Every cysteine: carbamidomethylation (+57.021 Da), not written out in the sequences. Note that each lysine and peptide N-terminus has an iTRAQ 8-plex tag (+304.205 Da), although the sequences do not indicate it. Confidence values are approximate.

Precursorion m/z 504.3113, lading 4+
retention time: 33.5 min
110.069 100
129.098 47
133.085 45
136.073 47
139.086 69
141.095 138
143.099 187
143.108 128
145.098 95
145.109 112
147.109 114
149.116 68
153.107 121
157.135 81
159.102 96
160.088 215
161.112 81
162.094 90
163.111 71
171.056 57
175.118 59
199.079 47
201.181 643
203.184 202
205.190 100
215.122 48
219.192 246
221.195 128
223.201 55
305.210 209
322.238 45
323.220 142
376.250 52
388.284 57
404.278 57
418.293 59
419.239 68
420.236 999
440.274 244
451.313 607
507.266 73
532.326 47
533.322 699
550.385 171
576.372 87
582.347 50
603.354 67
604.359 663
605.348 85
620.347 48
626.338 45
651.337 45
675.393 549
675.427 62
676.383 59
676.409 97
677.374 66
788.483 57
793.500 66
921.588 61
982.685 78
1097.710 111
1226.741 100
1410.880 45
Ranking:
* DLAALEDKVK (confidence 99%)
PTMs: only the fixed ones
Formula: C69[13C]21H156N21[15N]3O26
Theoretical neutral mass: 2013.2238 Da
Precursor error: -3.8 ppm
Cleavages seen: 9 of 9
Peak identities: 305.210 intact tag; 420.236 b1; 451.313 y1; 533.322 b2; 550.385 y2; 576.372 a3; 604.359 b3; 675.393 b4; 677.374 internal EDK; 788.483 b5; 982.685 y3; 1097.710 y4; 1226.741 y5; 1410.880 y7

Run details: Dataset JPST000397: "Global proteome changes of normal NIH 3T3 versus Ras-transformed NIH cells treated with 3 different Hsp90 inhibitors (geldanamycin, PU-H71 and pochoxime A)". Sample species: Mus musculus. Recorded for this sample: material: cultured fibroblast cells; time: 24 h treatment; medium: DMEM with 10% fetal bovine serum; mixed in run: normal NIH-3T3 and Ras-transformed NIH-3T3 cells treated with vehicle (DMSO), geldanamycin, PU-H71 or pochoxime A. The protein sample was treated with trypsin for digestion. The instrument used was TripleTOF 5600.